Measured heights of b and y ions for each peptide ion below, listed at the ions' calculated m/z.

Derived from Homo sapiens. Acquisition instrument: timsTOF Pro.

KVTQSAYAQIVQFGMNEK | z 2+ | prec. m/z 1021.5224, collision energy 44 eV
390.1983 100 y3
544.3090 51 b5
578.2603 16 y5
725.3287 38 y6
778.4094 38 b7
849.4465 36 b8
853.3873 59 y7
952.4557 54 y8
1090.5891 29 b10
1193.5983 32 y10
1264.6354 6 y11
1464.7845 50 b13

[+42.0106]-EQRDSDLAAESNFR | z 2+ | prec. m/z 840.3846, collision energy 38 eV
571.2471 78 b4
652.3049 54 y5
658.2791 47 b5
773.3060 43 b6
794.3792 39 y7
907.4632 30 y8
1022.4902 100 y9
1109.5222 49 y10

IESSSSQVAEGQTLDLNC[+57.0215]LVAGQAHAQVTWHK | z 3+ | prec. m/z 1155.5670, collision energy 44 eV
330.1660 48 b3
417.1980 90 b4
571.2987 100 y4
631.8231 91 y11 2+
667.3416 100 y12 2+
719.3206 62 b7
818.3890 76 b8
889.4261 49 b9
910.4547 63 y16 2+
1018.4688 70 b10
1075.4902 62 b11
1195.6053 88 y21 2+
1224.1161 42 y22 2+
1288.6373 71 y23 2+
1324.1559 51 y24 2+
1373.6901 78 y25 2+

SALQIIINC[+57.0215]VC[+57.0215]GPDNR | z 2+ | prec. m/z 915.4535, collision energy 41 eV
272.1605 70 b3
513.3031 91 b5
739.4713 76 b7
977.3928 47 y8
1091.4357 34 y9
1204.5198 18 y10
1317.6038 55 y11
1430.6879 100 y12

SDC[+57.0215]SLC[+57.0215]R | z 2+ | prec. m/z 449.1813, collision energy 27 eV
335.1496 25 y2
448.2337 29 y3
535.2657 100 y4
695.2963 60 y5
810.3233 21 y6

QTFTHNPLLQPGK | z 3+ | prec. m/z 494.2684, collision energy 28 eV
301.1870 69 y3
376.7369 46 y7 2+
429.2456 39 y4
542.3297 44 y5
615.2885 57 b5
655.4138 57 y6
729.3315 29 b6
752.4665 100 y7
866.5094 20 y8
1052.5524 68 b9

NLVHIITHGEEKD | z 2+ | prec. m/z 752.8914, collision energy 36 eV
262.1397 100 y2
327.2027 24 b3
464.2616 42 b4
577.2464 36 y5
577.3456 26 b5
690.4297 5 b6
714.3053 17 y6
791.4774 16 b7
815.3530 38 y7
928.4371 26 y8
928.5363 58 b8
1041.5211 31 y9
1114.6003 42 b10
1178.5801 13 y10
1243.6429 37 b11
1277.6484 39 y11

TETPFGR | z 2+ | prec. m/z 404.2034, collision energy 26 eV
231.0975 10 b2
232.1404 7 y2
332.1452 7 b3
379.2088 14 y3
476.2616 100 y4
577.3093 86 y5
706.3519 17 y6

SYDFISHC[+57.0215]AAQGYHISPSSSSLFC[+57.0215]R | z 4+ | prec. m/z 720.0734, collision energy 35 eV
366.1296 71 b3
482.2180 57 y3
513.1980 53 b4
520.7451 51 y9 2+
595.3021 49 y4
640.7719 82 b11 2+
669.2826 86 b12 2+
682.3341 100 y5
689.3326 48 y12 2+
769.3661 63 y6
850.3730 81 b7
856.3982 38 y7
875.8857 57 b15 2+
919.4017 76 b16 2+
934.4414 61 y17 2+
943.4302 43 y8
1010.4036 41 b8
1011.4442 57 b18 2+
1014.4567 82 y18 2+
1040.4829 39 y9
1082.9862 48 y19 2+
1127.5150 49 y10
1152.4779 36 b10
1240.5990 26 y11

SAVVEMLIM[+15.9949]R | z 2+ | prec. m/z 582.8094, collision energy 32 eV
258.1448 100 b3
357.2133 38 b4
435.2384 92 y3
548.3225 50 y4
617.2963 37 b6
679.3630 32 y5
808.4056 62 y6
843.4645 87 b8
907.4740 92 y7

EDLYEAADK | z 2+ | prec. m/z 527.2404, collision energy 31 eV
245.0768 18 b2
262.1397 30 y2
333.1768 29 y3
404.2140 28 y4
521.2242 20 b4
533.2566 64 y5
696.3199 100 y6
809.4039 43 y7
924.4309 18 y8

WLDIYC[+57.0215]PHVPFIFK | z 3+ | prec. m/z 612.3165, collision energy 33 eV
294.1812 73 y2
444.2605 100 y7 2+
651.3865 76 y5
654.3339 91 y10 2+
750.4549 80 y6
768.3894 54 y12 2+
887.5138 38 y7
984.5665 40 y8

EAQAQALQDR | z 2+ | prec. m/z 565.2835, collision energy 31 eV
329.1456 37 b3
400.1827 60 b4
418.2045 67 y3
528.2413 74 b5
531.2885 91 y4
602.3256 100 y5
712.3624 81 b7
730.3842 74 y6
801.4213 65 y7
929.4799 68 y8